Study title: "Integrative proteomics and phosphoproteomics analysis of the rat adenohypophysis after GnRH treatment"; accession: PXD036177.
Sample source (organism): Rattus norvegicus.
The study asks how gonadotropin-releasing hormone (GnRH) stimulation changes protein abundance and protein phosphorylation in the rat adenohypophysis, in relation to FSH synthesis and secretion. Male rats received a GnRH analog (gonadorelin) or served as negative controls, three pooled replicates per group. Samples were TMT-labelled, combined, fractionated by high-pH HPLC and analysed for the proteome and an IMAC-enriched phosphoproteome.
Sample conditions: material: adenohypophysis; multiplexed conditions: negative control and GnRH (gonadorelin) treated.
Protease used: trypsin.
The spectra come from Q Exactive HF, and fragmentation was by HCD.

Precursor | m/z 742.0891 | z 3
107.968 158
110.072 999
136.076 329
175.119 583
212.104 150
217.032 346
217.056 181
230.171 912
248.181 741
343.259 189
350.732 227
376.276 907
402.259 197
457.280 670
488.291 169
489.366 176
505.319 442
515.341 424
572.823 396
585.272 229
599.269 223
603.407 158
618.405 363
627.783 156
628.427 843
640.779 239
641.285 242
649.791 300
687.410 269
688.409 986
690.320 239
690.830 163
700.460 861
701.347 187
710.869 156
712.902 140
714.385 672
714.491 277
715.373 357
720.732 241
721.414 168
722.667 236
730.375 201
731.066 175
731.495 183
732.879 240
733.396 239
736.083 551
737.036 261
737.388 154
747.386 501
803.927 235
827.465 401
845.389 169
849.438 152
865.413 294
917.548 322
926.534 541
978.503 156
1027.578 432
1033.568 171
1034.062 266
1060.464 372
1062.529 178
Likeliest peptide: none found
Neutral mass: 2223.245 Da